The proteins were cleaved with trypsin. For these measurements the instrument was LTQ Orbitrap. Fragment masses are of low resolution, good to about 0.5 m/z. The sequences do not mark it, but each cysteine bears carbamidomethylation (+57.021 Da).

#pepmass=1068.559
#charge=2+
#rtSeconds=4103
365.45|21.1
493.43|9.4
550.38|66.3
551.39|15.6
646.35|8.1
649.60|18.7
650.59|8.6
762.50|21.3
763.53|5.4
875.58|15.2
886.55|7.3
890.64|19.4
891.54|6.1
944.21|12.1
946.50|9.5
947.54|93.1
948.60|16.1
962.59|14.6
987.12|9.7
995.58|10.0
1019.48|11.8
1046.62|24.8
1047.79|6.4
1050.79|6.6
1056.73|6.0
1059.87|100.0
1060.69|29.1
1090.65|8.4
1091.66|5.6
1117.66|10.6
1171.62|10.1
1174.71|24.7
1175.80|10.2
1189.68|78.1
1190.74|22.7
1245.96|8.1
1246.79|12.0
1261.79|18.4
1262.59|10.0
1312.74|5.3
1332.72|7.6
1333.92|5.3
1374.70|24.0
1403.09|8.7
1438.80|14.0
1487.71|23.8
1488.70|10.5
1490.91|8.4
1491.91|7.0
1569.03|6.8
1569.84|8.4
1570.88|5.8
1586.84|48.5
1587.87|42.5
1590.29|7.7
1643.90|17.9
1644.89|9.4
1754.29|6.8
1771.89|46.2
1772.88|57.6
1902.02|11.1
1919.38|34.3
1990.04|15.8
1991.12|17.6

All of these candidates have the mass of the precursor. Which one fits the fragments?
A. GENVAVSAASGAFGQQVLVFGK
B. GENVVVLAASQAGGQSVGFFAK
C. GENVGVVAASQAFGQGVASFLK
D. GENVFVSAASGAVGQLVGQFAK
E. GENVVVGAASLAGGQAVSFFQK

Option D: GENVFVSAASGAVGQLVGQFAK.

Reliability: secure
Assigned peaks: y3 365.45 | y4 493.43 | y5 550.38 | y6 649.60 | y7 762.50 | y8 890.64 | y9 947.54 | y10 1046.62 | y11 1117.66 | y12 1174.71 | y13 1261.79 | y14 1332.72 | y16 1490.91 | b6 646.35 | b9 875.58 | b10 962.59 | b11 1019.48 | b12 1090.65 | b13 1189.68 | b14 1246.79 | b15 1374.70 | b16 1487.71 | b17 1586.84 | b18 1643.90 | b19 1771.89 | b21 1990.04 | b13-H2O 1171.62 | b17-H2O 1569.03 | b17-NH3 1569.84 | b20-NH3 1902.02 | precursor-H2O++ 1059.87 | y5 13C 551.39 | y6 13C 650.59 | y7 13C 763.53 | y8 13C 891.54 | y9 13C 948.60 | y10 13C 1047.79 | b12 13C 1091.66 | y12 13C 1175.80 | b13 13C 1190.74 | y13 13C 1262.59 | y14 13C 1333.92 | b16 13C 1488.70 | y16 13C 1491.91 | b17-NH3 13C 1570.88 | b17 13C 1587.87 | b18 13C 1644.89 | b19 13C 1772.88 | b21 13C 1991.12